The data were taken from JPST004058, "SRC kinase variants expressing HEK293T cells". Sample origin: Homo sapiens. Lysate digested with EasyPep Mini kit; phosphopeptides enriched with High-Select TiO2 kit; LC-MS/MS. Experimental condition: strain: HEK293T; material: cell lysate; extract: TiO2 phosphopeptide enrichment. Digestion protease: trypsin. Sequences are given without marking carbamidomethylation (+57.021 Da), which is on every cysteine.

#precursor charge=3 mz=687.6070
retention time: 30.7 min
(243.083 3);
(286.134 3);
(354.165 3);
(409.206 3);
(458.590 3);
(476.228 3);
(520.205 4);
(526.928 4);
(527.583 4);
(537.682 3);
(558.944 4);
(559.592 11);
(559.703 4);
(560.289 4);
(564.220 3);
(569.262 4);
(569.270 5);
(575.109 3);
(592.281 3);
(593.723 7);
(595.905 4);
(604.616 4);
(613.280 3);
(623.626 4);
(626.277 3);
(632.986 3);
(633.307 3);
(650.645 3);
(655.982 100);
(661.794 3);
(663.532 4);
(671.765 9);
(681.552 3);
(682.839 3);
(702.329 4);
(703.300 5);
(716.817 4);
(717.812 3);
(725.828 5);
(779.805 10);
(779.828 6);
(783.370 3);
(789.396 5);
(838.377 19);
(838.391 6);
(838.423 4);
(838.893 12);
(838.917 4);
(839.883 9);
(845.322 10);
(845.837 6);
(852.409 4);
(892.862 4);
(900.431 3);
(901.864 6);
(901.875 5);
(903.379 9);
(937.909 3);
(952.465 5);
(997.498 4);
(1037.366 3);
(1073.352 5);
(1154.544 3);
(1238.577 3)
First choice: EELMSEGVIQY[+79.9663]DDHCR, good, 90%
Modified residues: phosphorylation on Y11
Chemical formula: C81H126N23O34PS2
Theoretical neutral mass: 2059.8017 Da
Mass error: -1.2 ppm
Cleavages seen: 6 of 15
Protein's organism: Homo sapiens
Observed mass: 2059.799 Da
Assignments:
1073.352 y7
593.723 y8++
671.765 y10++
779.805 y12++
845.322 y13++
901.864 y14++
892.862 y14-H2O++
354.165 b3-H2O